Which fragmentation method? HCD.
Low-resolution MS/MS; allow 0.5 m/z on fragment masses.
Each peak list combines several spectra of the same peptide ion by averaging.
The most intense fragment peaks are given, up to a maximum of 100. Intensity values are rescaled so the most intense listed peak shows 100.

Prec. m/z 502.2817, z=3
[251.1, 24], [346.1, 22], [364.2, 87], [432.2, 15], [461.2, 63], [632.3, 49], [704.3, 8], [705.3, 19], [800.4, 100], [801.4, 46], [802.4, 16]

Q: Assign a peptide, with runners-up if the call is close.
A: HLIPPM(+15.99)PASISGIR (0.99)

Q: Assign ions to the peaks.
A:
432.2	y4
632.3	y6
800.4	y8
251.1	b2
364.2	b3
461.2	b4
705.3	b6
346.1	b3-H2O
801.4	y8 isotope

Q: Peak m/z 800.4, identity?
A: The peak at m/z 800.4 comes from y8, that is, the last 8 residues (PASISGIR), charge 1+.

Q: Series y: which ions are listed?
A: y4, y6 and y8.

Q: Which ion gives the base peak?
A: The signal at m/z 800.4 corresponds to y8, namely the last 8 residues (PASISGIR), charge 1+.

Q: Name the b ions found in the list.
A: b2, b3, b4 and b6.